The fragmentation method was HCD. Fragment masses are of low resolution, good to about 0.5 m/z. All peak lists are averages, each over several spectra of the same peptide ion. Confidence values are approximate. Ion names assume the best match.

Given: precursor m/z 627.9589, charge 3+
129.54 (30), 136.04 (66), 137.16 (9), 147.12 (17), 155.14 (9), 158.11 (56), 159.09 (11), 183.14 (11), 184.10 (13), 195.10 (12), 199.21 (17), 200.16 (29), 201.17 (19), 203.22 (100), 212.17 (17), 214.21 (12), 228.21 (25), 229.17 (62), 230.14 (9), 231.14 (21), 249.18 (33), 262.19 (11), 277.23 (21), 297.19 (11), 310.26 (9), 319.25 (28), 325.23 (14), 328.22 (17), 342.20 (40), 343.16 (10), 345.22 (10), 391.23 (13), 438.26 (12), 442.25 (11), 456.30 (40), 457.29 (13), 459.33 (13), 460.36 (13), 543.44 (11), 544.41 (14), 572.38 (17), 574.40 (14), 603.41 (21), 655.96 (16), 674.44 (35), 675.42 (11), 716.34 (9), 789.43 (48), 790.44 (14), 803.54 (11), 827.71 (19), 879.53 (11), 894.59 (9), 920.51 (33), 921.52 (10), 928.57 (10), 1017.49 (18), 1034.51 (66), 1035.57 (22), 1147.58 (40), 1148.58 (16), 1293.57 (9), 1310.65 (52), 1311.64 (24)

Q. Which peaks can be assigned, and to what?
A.
ion	m/z
y1	147.12
y2	262.19
y3	319.25
y4	456.30
y5	603.41
y6	674.44
y7	789.43
y8	920.51
y9	1034.51
y10	1147.58
y10^2	574.40
y11	1310.65
y11^2	655.96
b2	231.14
b3	345.22
b4	459.33
b5	572.38
y4-H2O	438.26
y9-NH3	1017.49
b3-NH3	328.22
b4-NH3	442.25
a2	203.22
a5	544.41
imm(Y)	136.04
y4 iso1	457.29
y6 iso1	675.42
y7 iso1	790.44
y8 iso1	921.52
y9 iso1	1035.57
y10 iso1	1148.58
y11 iso1	1311.64

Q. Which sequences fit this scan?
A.
1. MVNNIYLNMDAFHGDK: 99%

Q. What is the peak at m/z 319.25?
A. m/z 319.25 corresponds to y3, i.e. the last 3 residues (GDK), charge 1+.

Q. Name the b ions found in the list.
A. b2, b3, b4 and b5.

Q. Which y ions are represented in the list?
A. y1, y2, y3, y4, y5, y6, y7, y8, y9, y10 and y11.